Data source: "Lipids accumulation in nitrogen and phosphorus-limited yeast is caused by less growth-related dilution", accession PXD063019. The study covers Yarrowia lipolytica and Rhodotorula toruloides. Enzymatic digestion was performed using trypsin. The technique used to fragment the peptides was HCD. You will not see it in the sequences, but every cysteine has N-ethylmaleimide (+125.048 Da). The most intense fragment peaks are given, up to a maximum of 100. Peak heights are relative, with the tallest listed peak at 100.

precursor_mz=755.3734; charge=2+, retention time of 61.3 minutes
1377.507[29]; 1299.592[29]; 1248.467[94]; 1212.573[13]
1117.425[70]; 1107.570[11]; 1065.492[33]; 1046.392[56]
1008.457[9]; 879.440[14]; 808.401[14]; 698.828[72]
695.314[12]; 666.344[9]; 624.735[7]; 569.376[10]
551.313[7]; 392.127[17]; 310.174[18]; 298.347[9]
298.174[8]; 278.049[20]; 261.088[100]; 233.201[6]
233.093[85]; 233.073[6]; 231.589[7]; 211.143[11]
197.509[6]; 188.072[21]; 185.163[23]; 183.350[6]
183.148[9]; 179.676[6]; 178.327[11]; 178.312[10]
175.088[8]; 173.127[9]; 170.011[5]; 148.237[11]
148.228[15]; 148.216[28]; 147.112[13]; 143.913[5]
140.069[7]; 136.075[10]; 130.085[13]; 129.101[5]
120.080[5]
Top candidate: LPSFGEALESTSGSK, 99%
PTMs: none | Molecular formula: C65H104N16O25 | Mass error: -2.4 ppm | Matched intensity: 25% | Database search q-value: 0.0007 | Residues whose order the peaks leave open: G5-E6, E9-S14
Fragment assignments:
  147.112 y1+
  695.314 y7+
  808.401 y8+
  879.440 y9+
  1065.492 y11+
  1212.573 y12+
  1299.592 y13+
  698.828 y14++
  211.143 b2+
  298.174 b3+
  129.101 y1-H2O+
  130.085 y1-NH3+
  183.148 a2+
  120.080 F immonium